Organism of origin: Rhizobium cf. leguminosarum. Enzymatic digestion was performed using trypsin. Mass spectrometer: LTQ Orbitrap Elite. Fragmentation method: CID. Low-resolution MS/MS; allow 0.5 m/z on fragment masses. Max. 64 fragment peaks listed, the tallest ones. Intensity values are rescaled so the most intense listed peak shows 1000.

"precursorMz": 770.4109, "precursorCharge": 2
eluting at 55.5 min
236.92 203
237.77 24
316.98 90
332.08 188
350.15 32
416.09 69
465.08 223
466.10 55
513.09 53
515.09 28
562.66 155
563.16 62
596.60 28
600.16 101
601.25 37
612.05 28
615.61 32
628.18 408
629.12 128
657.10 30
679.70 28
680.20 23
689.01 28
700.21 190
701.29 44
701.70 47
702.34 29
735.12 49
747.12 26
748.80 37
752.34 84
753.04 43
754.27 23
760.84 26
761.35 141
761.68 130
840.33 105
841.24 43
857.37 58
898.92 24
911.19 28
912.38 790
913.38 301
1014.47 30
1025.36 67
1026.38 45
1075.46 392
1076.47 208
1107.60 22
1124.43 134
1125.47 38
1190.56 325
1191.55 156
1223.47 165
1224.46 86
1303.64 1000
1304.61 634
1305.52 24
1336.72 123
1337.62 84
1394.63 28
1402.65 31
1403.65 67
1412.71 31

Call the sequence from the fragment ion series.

The precursor is at m/z 770.4109, its charge is 2+, and its neutral mass is 1538.807 Da.

Take water plus a proton (19.018) as the start and read the y series from the C-terminus:
y? 316.98: +297.96 = an unread stretch
y? 416.09: +99.11 = V
y? 515.09: +99.00 = V
y? 700.21: +185.12 = a gap consistent with A + N, or G + K/Q
y? 912.38: +212.17 = a gap consistent with D + P, or L/I + V
y? 1075.46: +163.08 = Y
y? 1190.56: +115.10 = D
y? 1303.64: +113.08 = L/I
y? 1402.65: +99.01 = V
From the final y ion to the whole peptide (MH+): 137.16 = H

b series | from N-terminus | start H+ (1.007):
b2 236.92: +235.91 = a gap consistent with H + V
b3 350.15: +113.23 = L/I
b4 465.08: +114.93 = D
b5 628.18: +163.10 = Y
b7 840.33: +212.15 = a gap consistent with D + P, or L/I + V
b8 911.19: +70.86 = A
b9 1025.36: +114.17 = N
b10 1124.43: +99.07 = V
b11 1223.47: +99.04 = V
b12 1336.72: +113.25 = L/I
Last b ion to MH+ minus water: 185.08 = a gap consistent with A + N, or G + K/Q

So far the sequence reads HVLDY<212.15>ANVVL<185.08>, with masses in place of the unread parts. L = Leu or Ile.

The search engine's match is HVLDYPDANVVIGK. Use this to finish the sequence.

212.15: PD, 212.080 by calculation
185.08: GK, 185.116 by calculation
The whole peptide comes to 1538.809 Da, against 1538.807 measured.

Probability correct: 99%
Peak labels: 316.98 y3 | 416.09 y4 | 515.09 y5 | 700.21 y7 | 912.38 y9 | 1075.46 y10 | 1190.56 y11 | 1303.64 y12 | 1402.65 y13 | 701.70 y13^2 | 236.92 b2 | 350.15 b3 | 465.08 b4 | 628.18 b5 | 840.33 b7 | 911.19 b8 | 1025.36 b9 | 1124.43 b10 | 562.66 b10^2 | 1223.47 b11 | 1336.72 b12 | 332.08 b3-H2O | 600.16 a5 | 761.35 p-H2O^2 | 466.10 b4 iso1 | 701.29 y7 iso1 | 841.24 b7 iso1 | 913.38 y9 iso1 | 1026.38 b9 iso1 | 1076.47 y10 iso1 | 1125.47 b10 iso1 | 1191.55 y11 iso1 | 1224.46 b11 iso1 | 1304.61 y12 iso1 | 1337.62 b12 iso1